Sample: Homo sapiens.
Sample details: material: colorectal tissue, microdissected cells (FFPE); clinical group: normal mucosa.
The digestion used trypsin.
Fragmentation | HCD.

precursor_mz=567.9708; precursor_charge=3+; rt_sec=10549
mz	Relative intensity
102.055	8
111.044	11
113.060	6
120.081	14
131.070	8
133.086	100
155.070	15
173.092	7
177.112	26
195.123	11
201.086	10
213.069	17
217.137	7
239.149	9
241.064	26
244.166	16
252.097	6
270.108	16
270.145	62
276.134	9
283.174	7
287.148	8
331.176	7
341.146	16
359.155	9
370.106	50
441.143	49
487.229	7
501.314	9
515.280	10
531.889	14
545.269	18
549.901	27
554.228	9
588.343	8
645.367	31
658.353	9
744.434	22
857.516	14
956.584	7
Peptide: [+42.0106]-ASSAAGC[+57.0215]VVIVGSGVIGR [0.90]
Elemental formula: C71H124N22O24S; Source protein: Lambda-crystallin homolog (CRYL1, Q9Y2S2); Residues: 2-19; Taxon: Homo sapiens; Measured neutral mass: 1700.891 Da; Order taken from the database: A1-S2, S3-A4, A5-V8, G14-R18
Peak assignments:
mz,ion
173.092,a2
201.086,b2
270.108,b3-H2O
341.146,b4-H2O
359.155,b4
501.314,y5
588.343,y6
645.367,y7
744.434,y8
857.516,y9
956.584,y10